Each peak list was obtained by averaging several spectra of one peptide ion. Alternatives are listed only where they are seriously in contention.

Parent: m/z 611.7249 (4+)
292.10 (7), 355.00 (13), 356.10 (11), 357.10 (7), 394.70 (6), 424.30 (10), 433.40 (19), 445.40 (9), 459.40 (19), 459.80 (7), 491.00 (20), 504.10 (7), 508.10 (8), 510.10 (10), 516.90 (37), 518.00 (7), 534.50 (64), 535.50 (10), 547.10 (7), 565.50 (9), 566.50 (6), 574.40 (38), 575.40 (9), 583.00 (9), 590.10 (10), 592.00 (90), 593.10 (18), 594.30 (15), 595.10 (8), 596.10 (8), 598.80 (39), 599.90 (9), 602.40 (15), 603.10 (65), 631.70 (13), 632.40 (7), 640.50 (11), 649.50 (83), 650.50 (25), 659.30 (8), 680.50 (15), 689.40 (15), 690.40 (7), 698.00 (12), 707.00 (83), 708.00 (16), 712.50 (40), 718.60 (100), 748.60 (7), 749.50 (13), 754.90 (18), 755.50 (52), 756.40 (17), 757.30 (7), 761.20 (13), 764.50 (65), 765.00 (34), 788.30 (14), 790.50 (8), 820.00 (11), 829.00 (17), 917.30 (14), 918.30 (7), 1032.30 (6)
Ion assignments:
ion	m/z
y18+++	718.60
y10++	592.00
y12++	707.00
y11++	649.50
y13++	764.50
y9++	534.50
b9++	574.40
b8++	516.90
y8++	491.00
b7++	459.40
y7++ or y11+++	433.40
y14++	829.00
b11++	689.40
b7	917.30
b6	788.30
b10++	631.70
y19+++	761.20
y13+++	510.10
b5	659.30
b13++	790.50
b2	292.10
b7 M+1	918.30
b8	1032.30
b6++	394.70
Possible sequences: {"YQDHDEEDDDDSDEESHAHR": "99%"}
Formula: C95H130N30O47
Theoretical neutral mass: 2442.8705 Da
Order not shown by the fragments: D3-D5, E14-R20

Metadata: This sample is of Rattus norvegicus origin. Fragmentation method: CID. Low-resolution MS/MS; allow 0.5 m/z on fragment masses.